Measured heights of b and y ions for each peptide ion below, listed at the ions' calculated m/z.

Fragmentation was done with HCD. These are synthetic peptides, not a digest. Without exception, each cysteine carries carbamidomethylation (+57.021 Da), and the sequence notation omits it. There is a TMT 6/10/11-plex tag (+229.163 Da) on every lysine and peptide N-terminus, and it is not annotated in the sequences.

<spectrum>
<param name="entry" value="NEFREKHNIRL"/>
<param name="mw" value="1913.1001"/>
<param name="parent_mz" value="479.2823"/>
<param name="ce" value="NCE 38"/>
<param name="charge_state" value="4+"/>
<Mz>132.102 288.203 326.698 344.213 388.716 401.287 421.580 453.238 467.266 473.256 481.291 505.281 515.330 524.305 542.975 569.848 620.324 652.389</Mz>
<height>10 8 7 28 11 6 7 5 26 100 74 34 16 7 28 13 7 10</height>
<annotation>"y1" "y2" "y5++" "b1" "b4++" "y3" "b6+++" "b5++" "b7+++" "b2" "y9+++" "b8+++" "y4" "y10+++" "b9+++" "y7++" "b3" "y5"</annotation>
</spectrum>

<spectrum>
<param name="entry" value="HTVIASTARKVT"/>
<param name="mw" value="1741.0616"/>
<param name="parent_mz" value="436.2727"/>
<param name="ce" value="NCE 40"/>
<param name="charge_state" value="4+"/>
<Mz>110.071 120.066 184.118 219.134 234.642 284.176 340.718 366.750 367.229 402.269 452.793 459.287 468.277 496.309 531.827 567.345 576.392 588.369 637.903 680.429 991.610 1062.647</Mz>
<height>4 1 31 1 23 3 1 2 100 4 6 1 66 30 74 26 9 55 6 1 2 2</height>
<annotation>"imm. H" "y1" "b1++" "y2" "b2++" "b3++" "b4++" "y4++" "b1" "y5++" "y6++" "y11+++" "b2" "y7++" "y8++" "b3" "y3" "y9++" "y10++" "b4" "y7" "y8"</annotation>
</spectrum>

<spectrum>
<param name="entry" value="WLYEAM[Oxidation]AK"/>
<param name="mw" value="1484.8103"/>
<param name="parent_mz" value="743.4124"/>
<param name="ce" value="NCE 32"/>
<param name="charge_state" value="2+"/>
<Mz>376.276 416.250 447.313 529.334 594.348 665.385 692.397 794.428 821.440 892.477 957.491 1039.512 1070.575 1110.549</Mz>
<height>41 100 34 67 6 15 36 14 50 31 10 4 8 2</height>
<annotation>"y1" "b1" "y2" "b2" "y3" "y4" "b3" "y5" "b4" "b5" "y6" "b6" "y7" "b7"</annotation>
</spectrum>

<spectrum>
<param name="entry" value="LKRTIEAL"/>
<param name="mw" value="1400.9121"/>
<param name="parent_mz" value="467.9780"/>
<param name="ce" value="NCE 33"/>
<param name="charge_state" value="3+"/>
<Mz>132.102 203.139 332.182 343.254 350.760 428.810 479.334 530.340 535.876 600.397 635.916</Mz>
<height>100 59 5 8 11 11 11 19 5 95 51</height>
<annotation>"y1" "y2" "y3" "b1" "b2++" "b3++" "b4++" "y7++" "b5++" "b6++" "b7++"</annotation>
</spectrum>

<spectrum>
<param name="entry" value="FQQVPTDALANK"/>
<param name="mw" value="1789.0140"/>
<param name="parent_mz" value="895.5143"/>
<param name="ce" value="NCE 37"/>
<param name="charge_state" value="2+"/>
<Mz>376.276 377.239 490.319 505.297 561.356 633.356 674.440 732.424 745.477 860.504 930.525 961.552 1045.552 1058.604 1116.589 1157.673 1229.673 1285.731 1300.710 1413.790 1414.753</Mz>
<height>22 30 25 41 26 100 9 49 27 6 2 4 13 52 5 6 4 2 2 1 2</height>
<annotation>"y1" "b1" "y2" "b2" "y3" "b3" "y4" "b4" "y5" "y6" "b6" "y7" "b7" "y8" "b8" "y9" "b9" "y10" "b10" "y11" "b11"</annotation>
</spectrum>

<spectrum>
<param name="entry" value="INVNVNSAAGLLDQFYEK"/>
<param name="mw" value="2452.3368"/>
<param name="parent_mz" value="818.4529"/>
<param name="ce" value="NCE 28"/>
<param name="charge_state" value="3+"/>
<Mz>343.254 376.276 472.258 505.318 556.366 586.313 668.382 670.409 769.477 815.450 883.520 943.509 970.552 1041.589 1058.536 1112.626 1169.648 1171.620 1282.732 1284.704 1341.725 1395.816 1412.762</Mz>
<height>3 47 4 59 12 12 100 16 26 65 16 24 11 26 71 27 37 39 20 8 15 6 5</height>
<annotation>"b1" "y1" "y5++" "y2" "b3" "y7++" "y3" "b4" "b5" "y4" "b6" "y5" "b7" "b8" "y6" "b9" "b10" "y7" "b11" "y8" "y9" "b12" "y10"</annotation>
</spectrum>

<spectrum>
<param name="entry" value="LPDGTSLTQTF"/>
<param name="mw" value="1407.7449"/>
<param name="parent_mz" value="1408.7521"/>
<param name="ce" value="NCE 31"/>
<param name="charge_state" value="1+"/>
<Mz>343.254 555.334 612.355 713.403 800.435 913.519 1014.567 1066.505 1142.625 1243.673</Mz>
<height>80 100 12 24 35 41 36 39 33 22</height>
<annotation>"b1" "b3" "b4" "b5" "b6" "b7" "b8" "y10" "b9" "b10"</annotation>
</spectrum>

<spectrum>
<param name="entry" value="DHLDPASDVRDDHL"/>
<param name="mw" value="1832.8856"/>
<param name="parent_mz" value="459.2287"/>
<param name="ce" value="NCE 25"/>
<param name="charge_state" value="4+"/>
<Mz>132.102 241.632 269.161 298.174 345.197 355.687 375.516 377.696 384.188 404.214 439.732 478.725 482.256 483.248 484.242 514.244 522.585 540.762 562.770 568.271 595.340 620.284 676.826 710.367 754.384 783.373 869.411 956.443 1027.480</Mz>
<height>5 12 4 2 6 100 12 99 3 7 8 3 45 9 1 7 8 35 70 4 6 17 1 33 3 6 2 5 3</height>
<annotation>"y1" "b2++" "y2" "b3++" "b1" "b4++" "y10+++" "y6++" "y3" "b5++" "b6++" "y8++" "b2" "b7++" "b11+++" "y9++" "b12+++" "b8++" "y10++" "b13+++" "b3" "y11++" "y12++" "b4" "y6" "b12++" "y7" "y8" "y9"</annotation>
</spectrum>

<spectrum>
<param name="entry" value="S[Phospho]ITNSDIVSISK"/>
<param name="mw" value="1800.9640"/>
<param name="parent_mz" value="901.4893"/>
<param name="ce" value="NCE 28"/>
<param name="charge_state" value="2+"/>
<Mz>376.276 397.169 463.308 510.253 576.392 611.300 663.424 725.343 762.492 812.375 875.576 927.402 990.603 1040.486 1077.635 1139.555 1191.678 1292.726 1405.810</Mz>
<height>60 56 100 7 32 4 96 17 57 6 80 41 21 17 27 17 28 37 21</height>
<annotation>"y1" "b1" "y2" "b2" "y3" "b3" "y4" "b4" "y5" "b5" "y6" "b6" "y7" "b7" "y8" "b8" "y9" "y10" "y11"</annotation>
</spectrum>

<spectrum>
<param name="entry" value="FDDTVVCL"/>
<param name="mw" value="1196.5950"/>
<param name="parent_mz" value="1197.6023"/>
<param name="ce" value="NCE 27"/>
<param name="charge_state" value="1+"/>
<Mz>292.133 377.239 391.201 492.266 607.292 708.340 807.409 906.477 1066.508</Mz>
<height>3 11 1 24 55 34 94 100 34</height>
<annotation>"y2" "b1" "y3" "b2" "b3" "b4" "b5" "b6" "b7"</annotation>
</spectrum>